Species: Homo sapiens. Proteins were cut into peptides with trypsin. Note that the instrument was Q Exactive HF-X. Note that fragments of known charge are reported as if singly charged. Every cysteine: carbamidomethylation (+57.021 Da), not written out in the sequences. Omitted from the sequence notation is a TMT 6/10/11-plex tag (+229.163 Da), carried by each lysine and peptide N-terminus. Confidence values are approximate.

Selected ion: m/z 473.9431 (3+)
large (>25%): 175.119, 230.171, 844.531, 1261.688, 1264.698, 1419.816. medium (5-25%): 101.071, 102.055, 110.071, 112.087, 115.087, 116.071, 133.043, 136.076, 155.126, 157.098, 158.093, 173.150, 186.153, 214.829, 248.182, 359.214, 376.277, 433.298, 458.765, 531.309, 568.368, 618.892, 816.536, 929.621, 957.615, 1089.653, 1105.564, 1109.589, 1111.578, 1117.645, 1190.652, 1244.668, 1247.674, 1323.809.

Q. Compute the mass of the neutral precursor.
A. Result 1418.807 Da; calc: (m/z − 1.00728) × 3.

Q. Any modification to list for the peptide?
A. No reportable modification.

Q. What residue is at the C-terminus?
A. Arginine, R.

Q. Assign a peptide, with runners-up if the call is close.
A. EQKICQR (almost certain)

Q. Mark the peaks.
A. 175.119 (y1 +R), 531.309 (y6^2), 359.214 (b1 +E), 844.531 (b3 +QK), 957.615 (b4 +I), 1117.645 (b5 +C), 158.093 (y1-NH3), 458.765 (y5-NH3^2), 816.536 (a3), 929.621 (a4), 1089.653 (a5), 1419.816 (precursor), 101.071 (imm. Q), 102.055 (imm. E), 112.087 (imm. R-NH3), 133.043 (imm. C(cam)), 230.171 (tag ion)

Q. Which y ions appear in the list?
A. y1 and y6.